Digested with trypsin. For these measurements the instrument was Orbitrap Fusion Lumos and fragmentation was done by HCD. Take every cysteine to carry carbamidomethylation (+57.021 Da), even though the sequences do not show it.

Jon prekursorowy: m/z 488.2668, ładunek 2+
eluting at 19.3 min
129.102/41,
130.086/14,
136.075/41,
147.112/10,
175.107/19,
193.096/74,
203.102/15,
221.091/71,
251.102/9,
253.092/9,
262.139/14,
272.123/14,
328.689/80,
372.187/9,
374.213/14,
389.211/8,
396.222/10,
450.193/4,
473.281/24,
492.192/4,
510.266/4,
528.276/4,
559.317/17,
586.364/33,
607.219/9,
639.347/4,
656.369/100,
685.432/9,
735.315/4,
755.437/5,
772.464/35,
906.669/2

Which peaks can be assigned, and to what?
y1 +K 147.112
y3 +QN 389.211
y5 +AV 559.317
y6 +P 656.369
y6^2+ 328.689
y7 +V 755.437
b2 +GY 221.091
y1-H2O 129.102
y1-NH3 130.086
y3-NH3 372.187
y6-NH3 639.347
a2 193.096
int. PAVQ 396.222
int. PAVQN 510.266
imm(Y) 136.075

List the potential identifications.
GYVPAVQNK
Estimated confidence: very high, 99%
Could also be: none found

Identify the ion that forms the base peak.
For m/z 656.369, the assignment is y6: the last 6 residues (PAVQNK), charge 1+.